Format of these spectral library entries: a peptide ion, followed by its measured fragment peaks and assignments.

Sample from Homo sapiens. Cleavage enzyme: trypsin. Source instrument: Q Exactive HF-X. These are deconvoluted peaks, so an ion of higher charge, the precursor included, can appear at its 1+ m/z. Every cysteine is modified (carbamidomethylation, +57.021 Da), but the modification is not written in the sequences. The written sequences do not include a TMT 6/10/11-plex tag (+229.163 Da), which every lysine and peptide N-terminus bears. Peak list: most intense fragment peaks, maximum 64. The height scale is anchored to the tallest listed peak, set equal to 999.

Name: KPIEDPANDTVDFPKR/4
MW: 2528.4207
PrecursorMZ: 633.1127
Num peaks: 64
110.071 164
120.081 109 immonium F
136.076 38
175.119 170 y1
183.149 72
230.170 444 tag ion
232.140 87
315.259 42
331.218 40
343.254 48
359.203 51
376.276 62
398.167 47 DPAN internal
429.301 51
433.310 36
455.213 50 PIED internal
559.432 243 a1
587.427 273 b1
602.333 41
612.403 85 y3-NH3
615.367 56
619.372 78
629.430 75 y3
673.371 190
728.450 65
754.367 84
759.471 45 y4-NH3
769.569 86 a3
776.497 995 y4
782.435 45
797.564 71 b3
810.430 199
875.518 42
887.516 39
891.525 51 y5
898.611 47 a4
923.427 48
926.608 113 b4
936.471 39
969.649 67
1038.541 148
1041.634 999 b5
1044.664 46
1091.641 286 y7
1109.552 284
1124.589 40
1138.686 54 b6
1152.585 93
1201.792 610
1209.724 101 b7
1248.660 91
1320.709 77 y9
1323.769 41 b8
1331.674 58
1391.748 48 y10
1438.795 166 b9
1471.779 45 y11-NH3
1488.800 615 y11
1539.844 47 b10
1732.870 39 y13
1753.938 111 b12
1943.006 129 y15
2373.304 416
2529.432 927 precursor
How sure: near certain

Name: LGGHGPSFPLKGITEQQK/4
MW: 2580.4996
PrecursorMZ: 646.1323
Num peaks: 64
110.071 422 immonium H
120.081 145 immonium F
136.076 205
155.081 68 GP internal
157.097 51 PS-CO internal
167.082 55 PS-H2O internal
175.119 114
185.092 68 PS internal
224.103 86 GPS-H2O internal
230.170 742 tag ion
242.113 88 GPS internal
248.181 57
315.259 71 a1
343.254 144 b1
376.276 498 y1
400.276 104 b2
447.231 171
456.338 78
457.297 502 b3
482.763 67 b8-H2O²⁺
487.308 68 y2-NH3
504.335 161 y2
529.319 105
566.361 692 a4
568.402 104 PLK internal
585.381 114
592.351 67
594.356 804 b4
615.367 87 y3-NH3
623.382 101 a5
625.424 115 PLKG internal
632.395 116 y3
651.378 899 b5
692.382 100
698.465 68
707.376 72
710.513 164
738.508 53 PLKGI internal
748.430 85 b6
761.436 99 y4
799.441 83
807.469 190 a7
817.452 631 b7-H2O
835.463 303 b7
847.515 79
862.484 225 y5
936.525 203
951.489 58
954.536 209 a8
965.523 93
982.530 75 b8
1032.590 117 y7
1137.613 159
1389.847 131 y8
1444.862 184
1502.931 112 y9
1559.846 58
1582.963 114 y10-NH3
1599.984 999 y10
1748.055 140
1834.087 123 y12
1932.146 61
1989.165 56
2583.457 399
How sure: near certain

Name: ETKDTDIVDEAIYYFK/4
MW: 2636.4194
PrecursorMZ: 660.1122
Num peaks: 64
101.071 78
102.055 104 immonium E
104.053 90
110.071 669
119.049 44
120.081 313 immonium F
136.076 712 immonium Y
159.092 122
173.150 42
175.119 71
209.103 46
215.103 44 VD internal
230.170 557 tag ion
237.135 43
245.077 56 DE internal
248.181 170
270.108 61
299.139 113
376.276 638 y1
432.294 41
447.313 139
467.188 69
472.302 59
490.319 74
523.344 480 y2
598.412 88
610.377 55
618.340 60
627.384 47
650.898 66
685.499 37
686.408 354 y3
688.371 57
756.961 67
784.490 69
849.472 241 y4
872.560 131
921.524 35
932.546 125 b4
945.571 41
986.568 38
1021.608 73
1055.679 97
1134.694 124
1148.621 831 b6
1157.729 89
1217.758 56
1261.705 403 b7
1268.744 38
1271.770 444
1318.799 233
1319.725 138
1342.811 499
1360.773 266 b8
1369.822 44
1441.876 119
1475.800 999 b9
1497.882 172
1502.858 44
1545.799 34
1576.848 101 a10
1604.842 879 b10
1647.880 45 a11
1675.881 551 b11
How sure: near certain

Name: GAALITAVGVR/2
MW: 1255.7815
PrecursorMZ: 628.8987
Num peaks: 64
110.071 279
116.071 32
120.081 96
136.076 78
157.097 35
158.093 86 y1-NH3
158.130 35
159.092 36
175.119 308 y1
175.156 38
188.160 79
210.025 39
230.171 721 tag ion
248.181 251
257.161 33 y2-NH3
259.197 32 a1
279.134 37
285.135 29
287.192 75 b1
314.182 73 y3-NH3
330.234 57 a2
358.229 91 b2
376.276 276
377.239 62
378.745 49
413.253 34 y4-NH3
429.267 128 b3
447.313 61
457.298 41
489.360 35
523.345 172
542.350 220 b4
577.373 58
587.299 84
602.363 34 y6
655.435 119 b5
660.403 61
700.384 31
706.502 53
708.412 48
715.447 33 y7
734.497 95
738.472 134 b6-H2O
756.483 88 b6
759.341 34
809.510 86 b7-H2O
827.523 129 b7
830.379 41
838.545 44
866.540 40
886.448 68
899.568 40 y9
983.609 40 b9
1018.543 50
1027.627 67
1063.637 69
1081.642 34
1092.635 154
1099.666 616
1212.761 35
1223.677 36
1256.791 999 precursor
1332.741 37
1726.954 80
How sure: near certain